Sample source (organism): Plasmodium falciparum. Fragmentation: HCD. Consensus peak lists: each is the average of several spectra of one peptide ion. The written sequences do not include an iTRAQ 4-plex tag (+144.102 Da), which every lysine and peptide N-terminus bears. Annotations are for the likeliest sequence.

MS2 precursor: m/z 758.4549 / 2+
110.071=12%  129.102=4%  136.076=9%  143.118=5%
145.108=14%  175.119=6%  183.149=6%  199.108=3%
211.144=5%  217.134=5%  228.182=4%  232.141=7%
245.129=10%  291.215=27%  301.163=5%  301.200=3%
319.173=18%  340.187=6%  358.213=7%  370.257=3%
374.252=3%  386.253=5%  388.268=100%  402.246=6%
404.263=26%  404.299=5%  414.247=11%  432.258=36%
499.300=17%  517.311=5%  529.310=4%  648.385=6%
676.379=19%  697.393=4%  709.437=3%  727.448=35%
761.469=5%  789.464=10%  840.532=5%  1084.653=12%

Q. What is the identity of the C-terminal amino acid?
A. Residue: lysine (K).

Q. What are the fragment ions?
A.
y(1) 291.215
y(2) 388.268
y(3) 517.311
y(5) 727.448
y(6) 840.532
y(8) 1084.653
b(1) 232.141
b(2) 319.173
b(3) 432.258
b(4) 529.310
b(5) 676.379
b(6) 789.464
y(2)-H2O 370.257
y(3)-H2O 499.300
y(5)-H2O 709.437
b(2)-H2O 301.163
b(3)-H2O 414.247
a(3) 404.263
a(5) 648.385
a(6) 761.469
int LP-CO 183.149
int LP 211.144
int PF-CO 217.134
int PF 245.129
int PIE 340.187
int LPF 358.213
int PFLPIE 697.393
tag ion 145.108

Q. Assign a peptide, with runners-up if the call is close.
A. SSLPFLPIEPK, probability 99%